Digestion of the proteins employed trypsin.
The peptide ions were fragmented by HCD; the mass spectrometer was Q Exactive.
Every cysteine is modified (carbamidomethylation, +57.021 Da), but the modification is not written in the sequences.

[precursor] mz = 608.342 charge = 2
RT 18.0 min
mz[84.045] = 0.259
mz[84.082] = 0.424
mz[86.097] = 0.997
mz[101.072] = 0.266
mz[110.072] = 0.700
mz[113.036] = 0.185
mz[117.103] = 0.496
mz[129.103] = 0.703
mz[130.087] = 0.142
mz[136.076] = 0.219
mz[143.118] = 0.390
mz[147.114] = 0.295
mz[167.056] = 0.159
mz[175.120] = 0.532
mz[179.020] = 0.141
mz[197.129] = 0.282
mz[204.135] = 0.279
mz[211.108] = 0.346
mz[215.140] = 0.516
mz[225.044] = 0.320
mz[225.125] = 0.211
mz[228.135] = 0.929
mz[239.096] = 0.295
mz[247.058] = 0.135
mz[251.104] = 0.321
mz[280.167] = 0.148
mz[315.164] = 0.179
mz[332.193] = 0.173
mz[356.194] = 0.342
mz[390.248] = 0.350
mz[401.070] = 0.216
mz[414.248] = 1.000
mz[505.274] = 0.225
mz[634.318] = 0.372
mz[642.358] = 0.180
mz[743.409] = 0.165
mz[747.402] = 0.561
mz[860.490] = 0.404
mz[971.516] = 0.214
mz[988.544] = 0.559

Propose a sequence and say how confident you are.
VQQLIEDSKR, probability 99%

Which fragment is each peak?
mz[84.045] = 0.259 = imm(E-H2O)
mz[84.082] = 0.424 = imm(K-NH3)
mz[86.097] = 0.997 = imm(L/I)
mz[101.072] = 0.266 = imm(Q)
mz[110.072] = 0.700 = unknown
mz[113.036] = 0.185 = unknown
mz[117.103] = 0.496 = unknown
mz[129.103] = 0.703 = unknown
mz[130.087] = 0.142 = unknown
mz[136.076] = 0.219 = unknown
mz[143.118] = 0.390 = unknown
mz[147.114] = 0.295 = unknown
mz[167.056] = 0.159 = unknown
mz[175.120] = 0.532 = y1
mz[179.020] = 0.141 = unknown
mz[197.129] = 0.282 = unknown
mz[204.135] = 0.279 = unknown
mz[211.108] = 0.346 = b2-NH3
mz[215.140] = 0.516 = unknown
mz[225.044] = 0.320 = unknown
mz[225.125] = 0.211 = unknown
mz[228.135] = 0.929 = b2
mz[239.096] = 0.295 = unknown
mz[247.058] = 0.135 = unknown
mz[251.104] = 0.321 = unknown
mz[280.167] = 0.148 = unknown
mz[315.164] = 0.179 = unknown
mz[332.193] = 0.173 = unknown
mz[356.194] = 0.342 = b3
mz[390.248] = 0.350 = y3
mz[401.070] = 0.216 = unknown
mz[414.248] = 1.000 = unknown
mz[505.274] = 0.225 = y4
mz[634.318] = 0.372 = y5
mz[642.358] = 0.180 = unknown
mz[743.409] = 0.165 = unknown
mz[747.402] = 0.561 = y6
mz[860.490] = 0.404 = y7
mz[971.516] = 0.214 = y8-NH3
mz[988.544] = 0.559 = y8

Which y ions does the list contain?
y1, y3, y4, y5, y6, y7 and y8.